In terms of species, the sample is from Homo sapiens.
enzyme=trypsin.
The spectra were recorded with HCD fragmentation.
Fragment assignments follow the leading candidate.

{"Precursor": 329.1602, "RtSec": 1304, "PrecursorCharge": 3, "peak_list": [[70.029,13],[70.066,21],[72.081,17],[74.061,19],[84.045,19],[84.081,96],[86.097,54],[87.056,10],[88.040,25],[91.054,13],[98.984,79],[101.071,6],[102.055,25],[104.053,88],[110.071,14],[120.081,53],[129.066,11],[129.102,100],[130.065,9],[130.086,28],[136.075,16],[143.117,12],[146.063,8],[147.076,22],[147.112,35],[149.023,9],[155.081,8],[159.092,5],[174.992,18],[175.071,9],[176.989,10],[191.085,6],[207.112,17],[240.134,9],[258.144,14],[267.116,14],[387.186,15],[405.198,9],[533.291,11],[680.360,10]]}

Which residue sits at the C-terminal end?
Lysine, i.e. K.

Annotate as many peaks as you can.
147.112  y1 +K
74.061  y1(2+)
405.198  y3 +EE
533.291  y4 +K
680.360  y5 +F
129.102  y1-18
130.086  y1-17
258.144  y2-18
387.186  y3-18
191.085  a2
84.045  immonium E-18
84.081  immonium K-17
102.055  immonium E
104.053  immonium M
120.081  immonium F

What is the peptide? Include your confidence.
MSSFKEEK
Match probability: 0.99
Close rivals: none close

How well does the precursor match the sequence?
Calculation gives m/z 329.1602, hence an error of +0.1 ppm.

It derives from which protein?
Scaffold attachment factor B2 (SAFB2, Q14151), residues 381 to 388.